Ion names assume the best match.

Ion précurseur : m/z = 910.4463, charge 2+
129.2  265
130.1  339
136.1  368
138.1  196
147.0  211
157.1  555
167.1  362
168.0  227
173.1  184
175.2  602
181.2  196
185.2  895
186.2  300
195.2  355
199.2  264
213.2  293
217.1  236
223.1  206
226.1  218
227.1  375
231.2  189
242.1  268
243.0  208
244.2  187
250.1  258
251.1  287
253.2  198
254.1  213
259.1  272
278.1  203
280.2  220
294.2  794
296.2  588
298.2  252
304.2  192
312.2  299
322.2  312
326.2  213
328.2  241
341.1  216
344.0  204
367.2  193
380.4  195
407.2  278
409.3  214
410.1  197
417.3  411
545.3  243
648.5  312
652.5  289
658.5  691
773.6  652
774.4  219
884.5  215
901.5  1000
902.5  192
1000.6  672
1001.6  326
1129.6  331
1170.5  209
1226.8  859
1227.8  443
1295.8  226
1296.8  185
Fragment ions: a2 or y1-H2O 157.1, b2-H2O 167.1, y1 175.2, b2 185.2, b3-H2O 280.2, b3 298.2, y2 304.2, b4-H2O 409.3, y3 417.3, y4 545.3, y11-H3PO4 2+ 648.5, y5 658.5, y6 773.6, y6 13C 774.4, y7-NH3 884.5, y8 1000.6, y8 13C 1001.6, y9 1129.6, y10 1226.8, y10 13C 1227.8, y11-H3PO4 1295.8, y11-H3PO4 13C 1296.8
Interpretation: LALES[Phospho]PEVQDLQLER (0.99)
Modified residues: phosphorylation on S5
Error: +0.9 ppm
Explained intensity: 43%
Bonds covered: 11 of 14
Source protein: Vacuolar protein sorting-associated protein 37C (Vps37c, Q8R105)
Observed mass: 1818.878 Da
Order not shown by the fragments: L1-A2, E4-S5, V8-Q9

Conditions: Taxonomy: Mus musculus. The instrument used was Orbitrap Fusion Lumos. Expect fragment mass errors of up to 0.5 m/z.